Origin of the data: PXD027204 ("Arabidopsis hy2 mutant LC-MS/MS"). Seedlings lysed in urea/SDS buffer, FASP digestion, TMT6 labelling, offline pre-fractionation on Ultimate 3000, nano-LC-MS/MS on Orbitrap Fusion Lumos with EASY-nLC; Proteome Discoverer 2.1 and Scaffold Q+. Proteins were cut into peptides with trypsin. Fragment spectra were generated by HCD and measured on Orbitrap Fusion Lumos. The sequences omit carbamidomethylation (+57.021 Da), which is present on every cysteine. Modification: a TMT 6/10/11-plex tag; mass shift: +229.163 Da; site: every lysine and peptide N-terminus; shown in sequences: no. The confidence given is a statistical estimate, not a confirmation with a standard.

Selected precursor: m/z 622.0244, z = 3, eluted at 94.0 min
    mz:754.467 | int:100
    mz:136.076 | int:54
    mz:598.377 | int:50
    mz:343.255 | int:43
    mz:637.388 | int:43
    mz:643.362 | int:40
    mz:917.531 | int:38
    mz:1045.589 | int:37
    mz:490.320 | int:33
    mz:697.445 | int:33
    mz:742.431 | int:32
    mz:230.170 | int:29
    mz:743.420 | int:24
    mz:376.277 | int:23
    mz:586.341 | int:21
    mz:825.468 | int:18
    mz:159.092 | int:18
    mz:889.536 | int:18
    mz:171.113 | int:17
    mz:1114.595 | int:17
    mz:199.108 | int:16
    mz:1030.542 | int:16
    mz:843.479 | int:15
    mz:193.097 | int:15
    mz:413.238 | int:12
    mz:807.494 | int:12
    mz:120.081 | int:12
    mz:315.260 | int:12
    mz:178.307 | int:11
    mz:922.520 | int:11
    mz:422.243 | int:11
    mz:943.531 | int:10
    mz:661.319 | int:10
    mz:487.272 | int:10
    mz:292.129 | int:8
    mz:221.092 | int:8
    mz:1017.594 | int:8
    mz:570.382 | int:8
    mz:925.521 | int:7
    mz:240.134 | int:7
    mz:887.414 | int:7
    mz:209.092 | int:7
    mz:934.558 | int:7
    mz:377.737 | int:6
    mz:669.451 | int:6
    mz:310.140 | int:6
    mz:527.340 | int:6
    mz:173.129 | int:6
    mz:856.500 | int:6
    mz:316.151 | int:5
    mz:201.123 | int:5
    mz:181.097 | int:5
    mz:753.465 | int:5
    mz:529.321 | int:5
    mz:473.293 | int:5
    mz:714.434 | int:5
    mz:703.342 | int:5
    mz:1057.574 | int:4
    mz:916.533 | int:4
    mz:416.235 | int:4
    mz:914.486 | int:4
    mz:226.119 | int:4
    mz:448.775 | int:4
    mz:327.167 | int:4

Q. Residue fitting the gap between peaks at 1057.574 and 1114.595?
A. Peak-to-peak difference 57.021; matches glycine (G), residue mass 57.021.

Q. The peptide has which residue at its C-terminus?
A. Residue: lysine (K).

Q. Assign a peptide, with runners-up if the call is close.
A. {"ADAVGVTVDGLFNK": "near certain, 99%"}

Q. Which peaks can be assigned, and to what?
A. 120.08 -> imm. F, 230.17 -> tag ion, 316.15 -> TVD internal, 376.28 -> y1, 416.24 -> b2, 473.29 -> y2-NH3, 487.27 -> b3, 490.32 -> y2, 586.34 -> b4, 637.39 -> y3, 643.36 -> b5, 714.43 -> a6, 742.43 -> b6, 807.49 -> y5, 825.47 -> b7-H2O, 843.48 -> b7, 922.52 -> y6, 1057.57 -> b9, 1114.60 -> b10